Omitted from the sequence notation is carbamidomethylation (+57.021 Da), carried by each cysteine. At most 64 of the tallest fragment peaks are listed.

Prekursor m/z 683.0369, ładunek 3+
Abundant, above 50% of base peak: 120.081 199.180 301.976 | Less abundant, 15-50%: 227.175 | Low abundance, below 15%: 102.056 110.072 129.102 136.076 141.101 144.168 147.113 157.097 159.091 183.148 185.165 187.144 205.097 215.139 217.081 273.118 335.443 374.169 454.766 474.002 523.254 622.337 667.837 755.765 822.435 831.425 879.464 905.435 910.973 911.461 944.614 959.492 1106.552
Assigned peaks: Imm-H at 110.072 | Imm-F at 120.081 | y(1)-18 at 129.102 | y(1) at 147.113 | int. LT-28 at 187.144 | a(2) at 199.180 | int. LT at 215.139 | b(2) at 227.175 | int. SNA at 273.118 | int. TSNA at 374.169 | y(5) at 523.254 | y(12)^2 at 667.837 | y(8) at 822.435 | y(17)^2 at 910.973 | y(9) at 959.492 | y(10) at 1106.552
Plausible peptides: {"ILTSNAIDIFHTVVSAM[Oxidation]AK": 0.90}
Modifications: oxidation on M17 | Elemental formula: C91H151N23O28S | Intensity explained: 64% | Cleavages seen: 7 of 18 | Neutral mass: 2046.089 Da

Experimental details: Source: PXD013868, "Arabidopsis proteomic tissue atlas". The specimen is from Arabidopsis thaliana. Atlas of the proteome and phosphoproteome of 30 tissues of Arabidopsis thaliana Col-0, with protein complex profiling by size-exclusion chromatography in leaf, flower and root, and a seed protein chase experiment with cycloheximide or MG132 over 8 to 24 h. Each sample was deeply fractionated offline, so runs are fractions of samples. Conditions of this sample: strain: Columbia-0; genotype: wild type. Digest: trypsin. The spectra come from Q Exactive HF, and fragmentation was by HCD.